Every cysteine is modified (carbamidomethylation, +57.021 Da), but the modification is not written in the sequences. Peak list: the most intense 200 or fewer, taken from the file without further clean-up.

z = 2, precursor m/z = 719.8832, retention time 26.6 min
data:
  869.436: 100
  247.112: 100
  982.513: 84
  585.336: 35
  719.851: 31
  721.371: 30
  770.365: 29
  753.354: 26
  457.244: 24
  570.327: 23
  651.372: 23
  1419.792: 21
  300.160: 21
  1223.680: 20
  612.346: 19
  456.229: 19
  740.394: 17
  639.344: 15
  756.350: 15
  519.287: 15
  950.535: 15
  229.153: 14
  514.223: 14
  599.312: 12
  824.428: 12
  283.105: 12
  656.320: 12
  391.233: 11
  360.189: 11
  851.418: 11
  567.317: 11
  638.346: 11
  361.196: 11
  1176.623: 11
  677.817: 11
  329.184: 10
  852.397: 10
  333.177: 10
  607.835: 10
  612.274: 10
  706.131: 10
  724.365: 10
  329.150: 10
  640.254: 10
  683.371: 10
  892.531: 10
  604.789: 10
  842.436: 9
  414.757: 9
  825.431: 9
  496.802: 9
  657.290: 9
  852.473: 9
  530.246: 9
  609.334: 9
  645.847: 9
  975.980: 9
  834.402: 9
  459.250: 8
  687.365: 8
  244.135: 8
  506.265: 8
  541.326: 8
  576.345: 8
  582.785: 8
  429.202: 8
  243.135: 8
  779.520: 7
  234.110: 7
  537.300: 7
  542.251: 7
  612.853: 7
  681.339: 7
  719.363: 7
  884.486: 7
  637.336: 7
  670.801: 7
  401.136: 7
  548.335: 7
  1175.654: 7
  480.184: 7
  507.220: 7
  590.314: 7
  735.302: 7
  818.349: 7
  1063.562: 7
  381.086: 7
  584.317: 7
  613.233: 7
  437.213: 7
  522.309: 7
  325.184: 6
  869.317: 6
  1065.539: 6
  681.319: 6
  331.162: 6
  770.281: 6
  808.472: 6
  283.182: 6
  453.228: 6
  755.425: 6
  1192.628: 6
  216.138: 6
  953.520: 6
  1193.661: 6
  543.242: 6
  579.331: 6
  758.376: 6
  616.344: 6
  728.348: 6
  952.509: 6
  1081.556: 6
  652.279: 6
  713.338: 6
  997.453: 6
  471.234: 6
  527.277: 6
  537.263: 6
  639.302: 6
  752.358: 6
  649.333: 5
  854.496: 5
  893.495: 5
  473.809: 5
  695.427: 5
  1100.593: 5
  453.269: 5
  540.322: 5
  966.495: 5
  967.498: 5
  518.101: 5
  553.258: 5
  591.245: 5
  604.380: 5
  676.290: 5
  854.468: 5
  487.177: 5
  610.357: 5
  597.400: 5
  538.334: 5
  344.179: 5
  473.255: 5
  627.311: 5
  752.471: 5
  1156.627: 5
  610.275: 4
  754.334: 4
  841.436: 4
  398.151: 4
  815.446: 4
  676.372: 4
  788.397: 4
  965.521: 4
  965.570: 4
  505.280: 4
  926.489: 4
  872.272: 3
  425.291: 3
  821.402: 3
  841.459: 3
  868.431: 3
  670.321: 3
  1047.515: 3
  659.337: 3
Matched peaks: b9 = 869.436, y2 = 247.112, b10 = 982.513, b8 = 770.365, y4 = 457.244, y5 = 570.327, b6 = 656.320, y3 = 360.189, b9-H2O = 851.418, b9-NH3 = 852.397, b2 = 243.135, y11-H2O = 1065.539, b4-H2O = 453.228, b12 = 1192.628, b7 = 713.338, b4 = 471.234, b6-NH3 = 639.302, b8-H2O = 752.358, a9 = 841.436
Top candidate: EILDANGGVLPLPM
Est. probability: 0.99
Modified residues: none
Molecular formula: C64H107N15O20S
Calculated mass: 1437.7538 Da
Precursor error: -1.3 ppm
Share of listed intensity explained: 27%
Precursor neutral mass: 1437.752 Da
Termini: one end was not made by the enzyme

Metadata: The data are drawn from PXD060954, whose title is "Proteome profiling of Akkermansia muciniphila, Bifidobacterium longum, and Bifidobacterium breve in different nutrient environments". Species: Akkermansia muciniphila ATCC BAA-835. Cell pellets lysed in 8 M urea, reduced, FASP alkylation and trypsin digestion, C18 ZipTip desalting; nanoElute C18 (25 cm Aurora) separation on a timsTOF Pro in positive DDA-PASEF mode; spectral counting (NSAF) quantification. Sample conditions: strain: ATCC BAA-835; treatment: monoculture; medium: BHI base medium; material: cell pellet; time: 24 h. Enzymatic digestion was performed using trypsin. Data acquired on timsTOF Pro.